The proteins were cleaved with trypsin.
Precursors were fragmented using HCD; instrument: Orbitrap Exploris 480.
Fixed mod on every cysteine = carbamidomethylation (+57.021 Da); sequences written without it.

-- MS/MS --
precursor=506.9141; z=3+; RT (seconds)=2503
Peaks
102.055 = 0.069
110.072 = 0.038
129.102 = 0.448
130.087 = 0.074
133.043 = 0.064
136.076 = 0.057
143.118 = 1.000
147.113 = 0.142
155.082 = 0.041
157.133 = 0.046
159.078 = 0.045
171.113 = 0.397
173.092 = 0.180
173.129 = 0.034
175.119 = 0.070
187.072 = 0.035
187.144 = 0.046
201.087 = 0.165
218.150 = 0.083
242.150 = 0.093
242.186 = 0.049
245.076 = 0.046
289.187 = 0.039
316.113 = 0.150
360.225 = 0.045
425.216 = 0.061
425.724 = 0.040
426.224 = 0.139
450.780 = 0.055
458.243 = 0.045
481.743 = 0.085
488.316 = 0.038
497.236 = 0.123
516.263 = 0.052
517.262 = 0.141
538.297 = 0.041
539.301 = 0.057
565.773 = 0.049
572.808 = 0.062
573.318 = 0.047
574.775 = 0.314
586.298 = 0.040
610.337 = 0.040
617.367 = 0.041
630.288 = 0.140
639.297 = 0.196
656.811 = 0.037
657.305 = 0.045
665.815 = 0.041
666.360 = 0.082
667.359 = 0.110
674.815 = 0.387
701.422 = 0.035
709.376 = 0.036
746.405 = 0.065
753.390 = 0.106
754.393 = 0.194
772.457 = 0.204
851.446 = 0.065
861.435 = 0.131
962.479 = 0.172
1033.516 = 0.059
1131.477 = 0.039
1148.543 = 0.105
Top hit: GLAEDATDEEKAAAK
ID confidence: very high
Calculated mass: 1517.7209 Da
Intensity explained: 70%
Bond coverage: 13 of 14
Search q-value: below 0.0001
Ion assignments: immonium E = 102.055, y1-H2O = 129.102, y1-NH3 = 130.087, a2 = 143.118, y1 = 147.113, internal AT-H2O = 155.082, internal DA-CO = 159.078, b2 = 171.113, internal AT = 173.092, internal DA = 187.072, internal AE = 201.087, y2 = 218.150, b3 = 242.150, internal ED = 245.076, y3 = 289.187, internal AED = 316.113, y4 = 360.225, y9++ = 481.743, y5 = 488.316, y10++ = 517.262, y11-H2O++ = 565.773, y11++ = 574.775, y6 = 617.367, y12-H2O++ = 630.288, y12++ = 639.297, y13-H2O++ = 665.815, y13++ = 674.815, y7 = 746.405, y8 = 861.435, y9 = 962.479, y10 = 1033.516, y11 = 1148.543
Probably co-isolated: CPSGALSYR/2 at m/z 505.74, with y1 = 175.119, y3 = 425.216, y4 = 538.297, y6 = 666.360, y7 = 753.390